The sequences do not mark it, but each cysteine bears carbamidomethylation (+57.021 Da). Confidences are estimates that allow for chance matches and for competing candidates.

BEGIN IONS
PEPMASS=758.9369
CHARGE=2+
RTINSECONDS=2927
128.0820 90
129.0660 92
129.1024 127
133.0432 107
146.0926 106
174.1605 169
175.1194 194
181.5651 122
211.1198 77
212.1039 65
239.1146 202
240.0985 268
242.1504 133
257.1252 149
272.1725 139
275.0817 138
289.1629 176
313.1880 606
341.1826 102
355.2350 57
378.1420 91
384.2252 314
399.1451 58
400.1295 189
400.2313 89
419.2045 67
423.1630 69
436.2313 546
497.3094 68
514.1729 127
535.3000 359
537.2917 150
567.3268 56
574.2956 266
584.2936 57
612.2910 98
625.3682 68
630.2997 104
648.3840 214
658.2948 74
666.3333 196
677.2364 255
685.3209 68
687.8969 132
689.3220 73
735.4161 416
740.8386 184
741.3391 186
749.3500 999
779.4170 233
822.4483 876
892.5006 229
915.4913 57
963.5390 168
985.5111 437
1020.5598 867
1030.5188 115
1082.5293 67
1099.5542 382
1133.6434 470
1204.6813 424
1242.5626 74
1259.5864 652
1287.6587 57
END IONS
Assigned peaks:
mz,ion
175.12,y1+
242.15,int. ALG
272.17,y2+
313.19,b3+
355.24,int. K[Acetyl]AL
384.23,b4+
400.23,y3+
497.31,b5+
537.29,y4+
567.33,y10++
625.37,b7+
666.33,y5+
687.90,y12++
779.42,y6+
892.50,y7+
963.54,y8+
1020.56,y9+
1133.64,y10+
1204.68,y11+
Suggested sequence: AAK[Acetyl]ALGALIEHQPR (prob. 99%)
Formula: C67H113N21O19; Calculated mass: 1515.8522 Da; Matched intensity: 33%; Protein: eIF-2-alpha kinase activator GCN1 (GCN1, P33892); Location: 2315-2328; Species: Saccharomyces cerevisiae; Stretches of unproven order: none
Likely co-fragmented peptide: QTGTVDLLDPTSNR, charge 2, m/z 758.89; its peaks: y2+ 289.16, y5+ 574.30, y6+ 689.32, y8+ 915.49, y9+ 1030.52, y12+ 1287.66

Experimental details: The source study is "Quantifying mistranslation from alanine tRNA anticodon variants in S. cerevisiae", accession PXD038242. The sample is from Saccharomyces cerevisiae. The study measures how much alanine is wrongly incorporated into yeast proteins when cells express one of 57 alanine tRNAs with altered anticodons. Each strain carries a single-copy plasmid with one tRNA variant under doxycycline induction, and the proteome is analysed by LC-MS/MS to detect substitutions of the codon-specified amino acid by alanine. Recorded for this sample: material: cells; medium: medium lacking leucine and uracil. Proteins were subjected to digestion with trypsin. Mass spectrometer: Orbitrap Eclipse. Fragmentation method: HCD.